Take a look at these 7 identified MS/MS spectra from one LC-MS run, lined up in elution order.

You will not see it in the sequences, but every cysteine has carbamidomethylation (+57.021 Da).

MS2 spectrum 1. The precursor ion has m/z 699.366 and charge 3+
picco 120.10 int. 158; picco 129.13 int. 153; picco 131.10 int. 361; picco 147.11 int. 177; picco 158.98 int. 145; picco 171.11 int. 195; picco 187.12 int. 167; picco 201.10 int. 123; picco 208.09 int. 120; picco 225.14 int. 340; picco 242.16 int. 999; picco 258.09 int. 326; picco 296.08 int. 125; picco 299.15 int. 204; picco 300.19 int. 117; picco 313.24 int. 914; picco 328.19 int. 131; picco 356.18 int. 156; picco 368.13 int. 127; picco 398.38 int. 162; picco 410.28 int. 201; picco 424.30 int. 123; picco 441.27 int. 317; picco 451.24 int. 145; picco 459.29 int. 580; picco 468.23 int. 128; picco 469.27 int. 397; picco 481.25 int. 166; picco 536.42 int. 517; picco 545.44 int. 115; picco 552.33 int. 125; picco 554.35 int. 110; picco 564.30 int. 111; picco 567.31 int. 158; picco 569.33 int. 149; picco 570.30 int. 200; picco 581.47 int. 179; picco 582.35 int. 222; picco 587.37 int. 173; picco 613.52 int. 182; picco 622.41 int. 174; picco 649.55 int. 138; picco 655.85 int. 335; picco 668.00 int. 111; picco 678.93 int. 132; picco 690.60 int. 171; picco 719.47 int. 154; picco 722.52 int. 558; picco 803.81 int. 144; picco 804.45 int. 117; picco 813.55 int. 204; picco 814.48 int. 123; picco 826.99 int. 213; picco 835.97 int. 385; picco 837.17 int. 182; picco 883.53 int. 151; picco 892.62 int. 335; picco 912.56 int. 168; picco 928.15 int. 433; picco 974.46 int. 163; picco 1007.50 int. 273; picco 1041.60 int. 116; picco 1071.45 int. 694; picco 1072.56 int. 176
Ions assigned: b2-NH3+ 225.14, b2+ 242.16, b3-NH3+ 296.08, b3+ 313.24, y9++ 536.42, y4+ 552.33, y11++ 622.41, y12++ or b14-H2O++ 678.93, y13++ or y6+ 722.52, y16++ 835.97, y17++ 892.62, y18++ 928.15, y8+ 974.46, y9+ 1071.45, y9+ isotope 1072.56
Best match: IQALGGISIATPHDVAEM[Oxidation]TR
Certainty: firm, 99%
Alternative assignments: -
Matched intensity: 40%; Bonds covered: 7 of 19; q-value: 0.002; Precursor neutral mass: 2095.076 Da; Residues whose order the peaks leave open: I1-Q2, G5-I9, A10-T11, H13-A16, E17-R20

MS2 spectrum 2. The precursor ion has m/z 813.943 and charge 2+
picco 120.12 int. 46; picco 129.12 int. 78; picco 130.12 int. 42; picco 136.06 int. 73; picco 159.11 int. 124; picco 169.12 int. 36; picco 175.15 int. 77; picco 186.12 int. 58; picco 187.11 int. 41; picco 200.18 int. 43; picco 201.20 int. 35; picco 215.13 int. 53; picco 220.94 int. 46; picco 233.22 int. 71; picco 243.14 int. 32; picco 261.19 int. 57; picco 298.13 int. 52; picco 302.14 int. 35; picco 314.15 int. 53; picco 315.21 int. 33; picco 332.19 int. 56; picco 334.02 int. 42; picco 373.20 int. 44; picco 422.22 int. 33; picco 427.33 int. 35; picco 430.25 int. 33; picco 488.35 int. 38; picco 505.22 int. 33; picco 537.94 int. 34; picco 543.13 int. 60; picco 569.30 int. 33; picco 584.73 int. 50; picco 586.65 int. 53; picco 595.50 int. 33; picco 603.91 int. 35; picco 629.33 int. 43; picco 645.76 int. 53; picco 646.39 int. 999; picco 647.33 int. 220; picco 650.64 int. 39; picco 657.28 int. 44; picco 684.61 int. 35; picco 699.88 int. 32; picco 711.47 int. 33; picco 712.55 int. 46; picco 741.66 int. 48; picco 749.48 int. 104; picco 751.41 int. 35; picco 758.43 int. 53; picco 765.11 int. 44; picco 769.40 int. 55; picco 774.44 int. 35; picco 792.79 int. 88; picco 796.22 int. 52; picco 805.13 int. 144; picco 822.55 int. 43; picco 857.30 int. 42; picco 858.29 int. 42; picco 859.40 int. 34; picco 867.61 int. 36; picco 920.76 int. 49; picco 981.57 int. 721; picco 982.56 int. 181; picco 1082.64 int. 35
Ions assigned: immonium F 120.12, immonium W 159.11, y1+ 175.15, a2+ 215.13, b2+ 243.14, b3+ 314.15, b4+ 427.33, y5-NH3+ 629.33, y5+ 646.39, y5+ isotope 647.33, y12++ 749.48, b6-H2O+ 751.41, b6+ 769.40, parent-H2O++ 805.13, b8+ 981.57, b8+ isotope 982.56
Best match: EIALWRPDPQFVR
Certainty: firm, 99%
Alternative assignments: -
Matched intensity: 57%; Bonds covered: 7 of 12; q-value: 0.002; Precursor neutral mass: 1625.871 Da; Residues whose order the peaks leave open: W5-R6, P7-D8, P9-V12

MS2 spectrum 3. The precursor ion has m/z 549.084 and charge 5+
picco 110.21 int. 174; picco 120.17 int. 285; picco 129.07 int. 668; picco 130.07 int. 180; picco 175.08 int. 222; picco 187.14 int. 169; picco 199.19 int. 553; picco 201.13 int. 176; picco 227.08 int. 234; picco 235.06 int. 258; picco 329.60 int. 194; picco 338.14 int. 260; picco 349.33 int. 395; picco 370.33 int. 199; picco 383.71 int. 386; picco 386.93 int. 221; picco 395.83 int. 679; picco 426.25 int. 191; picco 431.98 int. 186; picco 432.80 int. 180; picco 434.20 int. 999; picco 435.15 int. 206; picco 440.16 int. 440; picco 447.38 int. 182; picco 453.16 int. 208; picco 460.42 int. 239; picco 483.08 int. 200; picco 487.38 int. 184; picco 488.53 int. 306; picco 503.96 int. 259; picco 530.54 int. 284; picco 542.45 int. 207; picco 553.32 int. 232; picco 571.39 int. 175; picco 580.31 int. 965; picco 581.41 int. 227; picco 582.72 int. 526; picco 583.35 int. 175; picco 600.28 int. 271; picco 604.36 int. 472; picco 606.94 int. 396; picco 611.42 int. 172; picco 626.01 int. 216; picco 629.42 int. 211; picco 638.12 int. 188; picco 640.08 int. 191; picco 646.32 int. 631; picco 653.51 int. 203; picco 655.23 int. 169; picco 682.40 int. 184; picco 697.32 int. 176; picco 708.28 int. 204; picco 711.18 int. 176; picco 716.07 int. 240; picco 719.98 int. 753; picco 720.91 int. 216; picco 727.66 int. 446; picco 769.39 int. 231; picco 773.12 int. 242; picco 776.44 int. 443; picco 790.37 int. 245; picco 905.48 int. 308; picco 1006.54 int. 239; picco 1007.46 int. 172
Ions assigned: immonium H 110.21, immonium F 120.17, y1+ 175.08, a2+ 199.19, b2+ 227.08, y7++ 395.83, y4+ 434.20, y4+ isotope 435.15, y9++ 503.96, y10++ 553.32, y12++ 646.32, y13++ 719.98, y20+++ 727.66, y14++ 776.44, y7+ 790.37, y8+ 905.48, y9+ 1006.54, y9+ isotope 1007.46
Best match: ILTPHGGEFTHLFGEVTDDKLSATR
Certainty: firm, 99%
Alternative assignments: -
Matched intensity: 37%; Bonds covered: 11 of 24; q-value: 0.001; Precursor neutral mass: 2740.384 Da; Residues whose order the peaks leave open: T3-H5, G6-H11, G14-E15, D19-L21, S22-T24

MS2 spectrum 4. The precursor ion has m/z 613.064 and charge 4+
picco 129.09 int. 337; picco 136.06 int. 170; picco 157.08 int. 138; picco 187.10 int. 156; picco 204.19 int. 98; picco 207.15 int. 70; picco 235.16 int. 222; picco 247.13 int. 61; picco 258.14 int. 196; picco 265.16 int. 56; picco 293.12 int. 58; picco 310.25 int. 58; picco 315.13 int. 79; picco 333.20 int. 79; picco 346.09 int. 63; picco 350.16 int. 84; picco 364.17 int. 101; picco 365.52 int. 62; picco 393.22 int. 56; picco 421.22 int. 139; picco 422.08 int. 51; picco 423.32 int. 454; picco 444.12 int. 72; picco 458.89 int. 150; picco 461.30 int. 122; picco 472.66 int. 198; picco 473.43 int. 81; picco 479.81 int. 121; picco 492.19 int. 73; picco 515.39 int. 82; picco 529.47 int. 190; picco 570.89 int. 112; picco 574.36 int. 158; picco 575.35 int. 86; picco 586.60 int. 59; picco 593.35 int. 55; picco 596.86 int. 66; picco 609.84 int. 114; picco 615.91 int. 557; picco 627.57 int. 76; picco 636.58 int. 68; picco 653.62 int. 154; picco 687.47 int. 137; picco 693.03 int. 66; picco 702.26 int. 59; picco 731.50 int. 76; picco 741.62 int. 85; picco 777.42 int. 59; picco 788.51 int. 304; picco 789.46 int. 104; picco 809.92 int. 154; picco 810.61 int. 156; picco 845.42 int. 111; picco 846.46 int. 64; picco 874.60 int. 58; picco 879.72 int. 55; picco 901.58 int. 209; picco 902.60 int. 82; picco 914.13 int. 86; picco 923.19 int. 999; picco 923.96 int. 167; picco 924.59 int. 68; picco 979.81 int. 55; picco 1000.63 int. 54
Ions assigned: b2+ 129.09, immonium Y 136.06, y2-NH3+ 187.10, y2+ 204.19, b3+ 258.14, y3-H2O+ 315.13, y3+ 333.20, a4+ 393.22, b4+ 421.22, b4+ isotope 422.08, y4+ 461.30, b5+ 492.19, y5+ 574.36, y17+++ 615.91, y18+++ or y12-H2O++ 653.62, y6+ 687.47, b7+ 702.26, y14++ 741.62, y7+ 788.51, y7+ isotope 789.46, y15++ 809.92, y16++ 874.60, y8+ 901.58, y8+ isotope 902.60, y17-H2O++ 914.13, y17++ 923.19, y18++ 979.81, y9+ 1000.63
Best match: AGEYAIPEHASAHDVLTLLQEGK
Certainty: firm, 99%
Alternative assignments: -
Matched intensity: 56%; Bonds covered: 16 of 22; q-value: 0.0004; Precursor neutral mass: 2448.227 Da; Residues whose order the peaks leave open: A1-G2, A10-D14, G22-K23

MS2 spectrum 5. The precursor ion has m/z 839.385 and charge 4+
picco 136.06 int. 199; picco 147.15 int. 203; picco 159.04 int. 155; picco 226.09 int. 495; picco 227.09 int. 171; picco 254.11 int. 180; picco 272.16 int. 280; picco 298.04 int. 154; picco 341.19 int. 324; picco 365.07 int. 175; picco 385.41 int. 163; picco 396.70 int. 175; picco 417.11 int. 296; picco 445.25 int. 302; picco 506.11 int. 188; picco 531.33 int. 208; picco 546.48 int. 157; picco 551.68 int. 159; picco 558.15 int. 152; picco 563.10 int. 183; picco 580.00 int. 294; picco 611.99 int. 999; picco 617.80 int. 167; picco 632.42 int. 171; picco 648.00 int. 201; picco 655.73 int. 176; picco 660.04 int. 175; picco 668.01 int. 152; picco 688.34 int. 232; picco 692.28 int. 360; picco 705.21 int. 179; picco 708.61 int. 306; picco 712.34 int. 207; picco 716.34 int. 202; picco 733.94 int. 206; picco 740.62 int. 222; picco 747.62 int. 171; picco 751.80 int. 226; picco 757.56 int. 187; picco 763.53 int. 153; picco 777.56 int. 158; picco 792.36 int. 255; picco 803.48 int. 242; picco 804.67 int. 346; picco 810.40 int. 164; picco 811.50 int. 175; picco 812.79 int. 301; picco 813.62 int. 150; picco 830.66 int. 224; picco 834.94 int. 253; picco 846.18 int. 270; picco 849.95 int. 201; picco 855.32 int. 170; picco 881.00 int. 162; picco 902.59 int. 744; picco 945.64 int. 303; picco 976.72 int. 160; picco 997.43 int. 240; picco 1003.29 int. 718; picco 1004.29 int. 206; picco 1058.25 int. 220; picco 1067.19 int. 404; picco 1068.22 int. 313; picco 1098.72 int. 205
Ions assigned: immonium Y 136.06, y1+ 147.15, b3-H2O+ 254.11, b3+ or b5++ 272.16, y3+ 365.07, y11++ 611.99, y6+ 712.34, y7+ 811.50, parent-H2O++++ 834.94, y15++ 855.32, b15++ 881.00, b16++ 945.64, y9+ 997.43, b17++ 1003.29, b18++ 1067.19
Best match: LGTDRIDLYFAHQDDEDQPQDAVM[Oxidation]EAFAK
Certainty: good, 90%
Alternative assignments: -
Matched intensity: 29%; Bonds covered: 10 of 28; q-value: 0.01; Precursor neutral mass: 3353.511 Da; Residues whose order the peaks leave open: L1-D14, P19-Q20, D21-A22, M24-A26, F27-A28

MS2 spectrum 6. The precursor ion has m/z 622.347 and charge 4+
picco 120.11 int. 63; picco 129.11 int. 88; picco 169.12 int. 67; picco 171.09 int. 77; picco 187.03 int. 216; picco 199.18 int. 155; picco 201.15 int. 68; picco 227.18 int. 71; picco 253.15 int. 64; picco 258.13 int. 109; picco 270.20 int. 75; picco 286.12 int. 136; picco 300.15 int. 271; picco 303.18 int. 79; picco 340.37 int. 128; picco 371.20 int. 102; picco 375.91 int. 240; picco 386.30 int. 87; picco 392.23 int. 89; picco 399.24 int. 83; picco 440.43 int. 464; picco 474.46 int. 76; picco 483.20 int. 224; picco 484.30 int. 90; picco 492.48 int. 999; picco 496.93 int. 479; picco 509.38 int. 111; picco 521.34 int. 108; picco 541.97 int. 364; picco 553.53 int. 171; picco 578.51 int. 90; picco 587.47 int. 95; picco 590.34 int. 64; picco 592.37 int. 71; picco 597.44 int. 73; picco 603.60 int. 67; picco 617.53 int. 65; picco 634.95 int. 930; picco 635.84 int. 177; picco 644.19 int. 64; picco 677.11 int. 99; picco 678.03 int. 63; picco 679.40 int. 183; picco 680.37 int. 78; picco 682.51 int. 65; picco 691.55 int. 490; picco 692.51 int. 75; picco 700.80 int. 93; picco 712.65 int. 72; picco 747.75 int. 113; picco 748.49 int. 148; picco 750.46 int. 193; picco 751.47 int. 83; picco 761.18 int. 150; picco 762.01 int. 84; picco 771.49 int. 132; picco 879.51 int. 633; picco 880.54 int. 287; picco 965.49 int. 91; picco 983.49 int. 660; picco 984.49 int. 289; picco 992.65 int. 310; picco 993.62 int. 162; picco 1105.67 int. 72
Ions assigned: y1-H2O+ 129.11, b2-NH3+ 253.15, b2+ 270.20, b7++ 340.37, b8++ 375.91, y7++ 386.30, y4+ 392.23, b9++ 440.43, y9++ 492.48, b10++ 496.93, b5+ 509.38, y5+ 521.34, y10++ 541.97, b11++ 553.53, y12++ 634.95, b7+ 679.40, b7+ isotope 680.37, y13-H2O++ 682.51, y13++ 691.55, y14++ 747.75, b8+ 750.46, b8+ isotope 751.47, y7+ 771.49, b9+ 879.51, b9+ isotope 880.54, y9-H2O+ 965.49, y9+ 983.49, y9+ isotope 984.49, b10+ 992.65, b10+ isotope 993.62, b11+ 1105.67
Best match: LRPAALGAELLLGEVPDHIEGTSK
Certainty: firm, 99%
Alternative assignments: -
Matched intensity: 71%; Bonds covered: 13 of 23; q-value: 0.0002; Precursor neutral mass: 2485.359 Da; Residues whose order the peaks leave open: L1-R2, P3-A5, L6-G7, G13-E14, P16-D17, H18-I19, G21-K24

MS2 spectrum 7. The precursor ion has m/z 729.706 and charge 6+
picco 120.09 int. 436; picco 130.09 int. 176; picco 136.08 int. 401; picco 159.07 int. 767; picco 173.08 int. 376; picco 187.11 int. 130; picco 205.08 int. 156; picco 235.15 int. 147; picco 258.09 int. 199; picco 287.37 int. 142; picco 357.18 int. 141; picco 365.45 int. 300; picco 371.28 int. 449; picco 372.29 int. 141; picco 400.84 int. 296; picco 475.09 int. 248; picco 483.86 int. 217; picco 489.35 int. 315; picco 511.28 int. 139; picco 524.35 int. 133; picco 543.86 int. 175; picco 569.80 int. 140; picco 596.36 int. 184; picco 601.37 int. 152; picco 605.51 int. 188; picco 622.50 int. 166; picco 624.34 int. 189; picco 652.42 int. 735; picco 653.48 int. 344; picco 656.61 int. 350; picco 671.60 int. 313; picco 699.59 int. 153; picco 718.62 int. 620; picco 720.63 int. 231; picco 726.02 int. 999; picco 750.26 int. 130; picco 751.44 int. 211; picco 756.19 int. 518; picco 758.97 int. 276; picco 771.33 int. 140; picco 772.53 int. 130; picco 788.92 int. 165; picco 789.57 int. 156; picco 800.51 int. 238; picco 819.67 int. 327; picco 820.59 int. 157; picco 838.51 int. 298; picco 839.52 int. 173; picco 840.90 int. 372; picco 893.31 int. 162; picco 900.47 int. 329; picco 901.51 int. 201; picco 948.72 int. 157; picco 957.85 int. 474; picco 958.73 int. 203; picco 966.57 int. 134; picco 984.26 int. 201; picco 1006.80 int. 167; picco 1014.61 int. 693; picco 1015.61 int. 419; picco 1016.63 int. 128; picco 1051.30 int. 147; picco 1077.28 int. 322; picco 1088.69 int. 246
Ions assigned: immonium F 120.09, y1-NH3+ 130.09, immonium Y 136.08, immonium W 159.07, a2+ 173.08, b3+ 357.18, b6++ 365.45, b7++ 400.84, y8++ 483.86, y4+ 489.35, y10++ 569.80, b5+ 601.37, y11++ 605.51, y5+ 652.42, y5+ isotope 653.48, y18+++ 671.60, y19+++ 726.02, y6+ 751.44, y20+++ 758.97, b7+ 800.51, b14++ 819.67, y7+ 838.51, y7+ isotope 839.52, b15++ 893.31, b16++ 957.85, y8+ 966.57, y18++ 1006.80, b9+ 1014.61, b9+ isotope 1015.61
Best match: SIRPFQAVDPRPCIFEWVYFSRPDSIAGDQSVYSVRK
Certainty: firm, 99%
Alternative assignments: -
Matched intensity: 56%; Bonds covered: 18 of 36; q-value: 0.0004; Precursor neutral mass: 4372.192 Da; Residues whose order the peaks leave open: S1-R3, P4-F5, V8-D9, P10-I14, F20-I26, G28-D29, S34-K37

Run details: Species listed for the study: Rhizobium sp. Leaf68 and Sphingomonas sp. Leaf257. The proteins were cleaved with trypsin. Instrument and fragmentation method: Orbitrap Fusion, HCD. Low-resolution MS/MS; allow 0.5 m/z on fragment masses.